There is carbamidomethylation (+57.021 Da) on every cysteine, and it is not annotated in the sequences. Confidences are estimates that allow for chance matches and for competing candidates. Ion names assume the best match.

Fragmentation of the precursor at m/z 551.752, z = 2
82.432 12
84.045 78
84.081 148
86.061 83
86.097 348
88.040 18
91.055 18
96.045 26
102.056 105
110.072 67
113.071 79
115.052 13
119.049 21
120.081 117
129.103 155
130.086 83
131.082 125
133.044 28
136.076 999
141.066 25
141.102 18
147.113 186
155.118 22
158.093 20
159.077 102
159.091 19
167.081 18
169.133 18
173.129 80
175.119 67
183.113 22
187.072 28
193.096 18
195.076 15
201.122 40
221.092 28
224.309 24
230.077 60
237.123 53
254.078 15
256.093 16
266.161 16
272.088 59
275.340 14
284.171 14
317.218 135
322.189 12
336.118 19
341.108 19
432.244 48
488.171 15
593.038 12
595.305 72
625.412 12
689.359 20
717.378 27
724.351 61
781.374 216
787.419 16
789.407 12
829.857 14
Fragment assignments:
* 147.113 = y1 +K
* 317.218 = y3 +GL
* 432.244 = y4 +D
* 595.305 = y5 +Y
* 724.351 = y6 +E
* 781.374 = y7 +G
* 159.077 = b2 +GT
* 129.103 = y1-H2O
* 130.086 = y1-NH3
* 141.066 = b2-H2O
* 131.082 = a2
* 187.072 = int GE
* 193.096 = int YG-CO
* 221.092 = int YG
* 336.118 = int YDG
* 84.045 = imm E-H2O
* 84.081 = imm K-NH3
* 86.097 = imm L/I
* 88.040 = imm D
* 102.056 = imm E
* 136.076 = imm Y
Proposed peptides:
#1 GTYGEYDGLK, probability 0.90
Molecular formula: C49H71N11O18
Matched intensity: 71%
Bonds covered: 7 of 9
Protein match: Dienelactone hydrolase domain-containing protein (SMACR_05023, A0A8S9A2Q1)
Residues: 106-115
Residues the ladder does not order: G1-T2, G8-L9

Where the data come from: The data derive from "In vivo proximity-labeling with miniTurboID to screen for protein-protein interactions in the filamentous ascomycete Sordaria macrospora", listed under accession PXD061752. Source species: Sordaria macrospora. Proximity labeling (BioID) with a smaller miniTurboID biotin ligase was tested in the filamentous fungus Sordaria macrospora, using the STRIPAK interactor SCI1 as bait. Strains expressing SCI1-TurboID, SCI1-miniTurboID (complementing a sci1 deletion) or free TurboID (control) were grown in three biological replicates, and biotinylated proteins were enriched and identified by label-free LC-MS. The proteins had been digested by trypsin. Instrument: Q Exactive HF. Where isotope peaks gave a fragment's charge, it was converted to its singly charged m/z.